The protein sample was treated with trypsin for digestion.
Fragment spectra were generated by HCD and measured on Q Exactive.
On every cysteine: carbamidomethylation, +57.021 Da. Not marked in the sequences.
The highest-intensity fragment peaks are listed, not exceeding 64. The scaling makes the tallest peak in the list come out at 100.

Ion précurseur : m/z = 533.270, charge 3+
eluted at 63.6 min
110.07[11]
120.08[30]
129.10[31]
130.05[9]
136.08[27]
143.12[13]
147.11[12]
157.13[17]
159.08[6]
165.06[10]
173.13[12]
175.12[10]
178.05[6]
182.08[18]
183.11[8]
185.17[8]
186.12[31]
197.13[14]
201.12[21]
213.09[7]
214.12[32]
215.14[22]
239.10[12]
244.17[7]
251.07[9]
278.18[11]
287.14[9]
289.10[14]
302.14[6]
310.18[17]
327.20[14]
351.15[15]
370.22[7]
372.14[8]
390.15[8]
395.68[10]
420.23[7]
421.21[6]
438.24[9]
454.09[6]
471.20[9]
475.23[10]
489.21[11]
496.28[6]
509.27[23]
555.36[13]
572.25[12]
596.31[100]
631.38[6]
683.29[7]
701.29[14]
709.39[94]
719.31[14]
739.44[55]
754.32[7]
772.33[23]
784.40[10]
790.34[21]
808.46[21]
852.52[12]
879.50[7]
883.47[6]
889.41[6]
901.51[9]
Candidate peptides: {"CQTVTEAVLSAQYK": "near certain, 99%"}
Mods: only the fixed ones
Monoisotopic mass: 1596.7818 Da
Bond coverage: 11 of 13
Order taken from the database: C1-Q2, T5-E6
Annotated peaks: y1-H2O (129.10); Y immonium (136.08); y1 (147.11); int SA (159.08); int TV-CO (173.13); int TV-H2O (183.11); int TV (201.12); int SAQ (287.14); b2 (289.10); int TEA (302.14); y2 (310.18); b3-H2O (372.14); b3 (390.15); y3-H2O (420.23); y3-NH3 (421.21); y3 (438.24); b4-H2O (471.20); b4 (489.21); y4 (509.27); b5-H2O (572.25); y5 (596.31); b6-H2O (701.29); y6 (709.39); b6 (719.31); b7-H2O (772.33); b7 (790.34); y7 (808.46); y8 (879.50); b8 (889.41)